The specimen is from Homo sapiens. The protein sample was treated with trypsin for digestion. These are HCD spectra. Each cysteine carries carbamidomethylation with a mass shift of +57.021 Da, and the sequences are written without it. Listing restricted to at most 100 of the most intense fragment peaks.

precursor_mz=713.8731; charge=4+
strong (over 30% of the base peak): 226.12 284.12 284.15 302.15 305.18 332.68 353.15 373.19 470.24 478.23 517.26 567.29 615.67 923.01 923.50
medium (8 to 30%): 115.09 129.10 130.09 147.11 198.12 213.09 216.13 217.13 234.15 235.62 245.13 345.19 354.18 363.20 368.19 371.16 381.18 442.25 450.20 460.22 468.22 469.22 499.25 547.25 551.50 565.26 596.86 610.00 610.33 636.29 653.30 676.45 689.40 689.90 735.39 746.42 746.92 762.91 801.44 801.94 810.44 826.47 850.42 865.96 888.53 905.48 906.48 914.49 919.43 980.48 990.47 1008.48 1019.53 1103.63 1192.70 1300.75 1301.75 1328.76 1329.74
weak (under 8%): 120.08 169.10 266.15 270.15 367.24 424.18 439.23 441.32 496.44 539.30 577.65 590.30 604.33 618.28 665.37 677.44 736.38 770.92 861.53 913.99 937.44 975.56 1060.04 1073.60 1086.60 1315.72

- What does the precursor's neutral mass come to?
  2851.463 Da. Working: subtract the proton mass 1.00728 from the m/z, then multiply by 4.

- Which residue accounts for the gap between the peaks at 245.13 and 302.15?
  The match is glycine (G): gap 57.02, residue mass 57.02.

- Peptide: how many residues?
  The peptide has 28 residues.

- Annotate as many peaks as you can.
  147.11 is y1 +K, 234.15 is y2 +S, 305.18 is y3 +A, 517.26 is y5 +PD, 826.47 is y8 +PLV, 1192.70 is y11 +PLR, 596.86 is y11 2+, 689.40 is y13 2+ +GQ, 746.42 is y14 2+ +N, 810.44 is y15 2+ +Q, 923.01 is y17 2+ +PQ, 615.67 is y17 3+, 245.13 is b2 +PF, 302.15 is b3 +G, 373.19 is b4 +A, 470.24 is b5 +P, 567.29 is b6 +P, 735.39 is b8 +PA, 937.44 is b10 +DS, 1008.48 is b11 +A, 129.10 is y1-H2O, 130.09 is y1-NH3, 216.13 is y2-H2O, 499.25 is y5-H2O, 801.44 is y15-H2O 2+, 801.94 is y15-NH3 2+, 865.96 is y16-NH3 2+, 913.99 is y17-H2O 2+, 914.49 is y17-NH3 2+, 919.43 is b10-H2O, 990.47 is b11-H2O, 217.13 is a2, 345.19 is a4, 442.25 is a5, 169.10 is AP internal, 198.12 is PQ-CO internal, 213.09 is PD internal, 226.12 is PQ internal, 266.15 is APP internal, 284.12 is PAD internal, 363.20 is APPP internal, 367.24 is PLR internal, 371.16 is PADS internal, 381.18 is PPAD internal, 468.22 is PQQN internal, 478.23 is PPPAD internal, 565.26 is PPPADS internal, 653.30 is PQQNGQ internal, 676.45 is PLRPLV internal, 120.08 is imm F, 689.90 is y13 2+ isotope, 746.92 is y14 2+ isotope, 923.50 is y17 2+ isotope

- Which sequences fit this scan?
  - PFGAPPPADSAPQQNGQPLRPLVPDASK | 99%

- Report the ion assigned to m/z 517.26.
  m/z 517.26 represents y5, namely the last 5 residues (PDASK), charge 1+.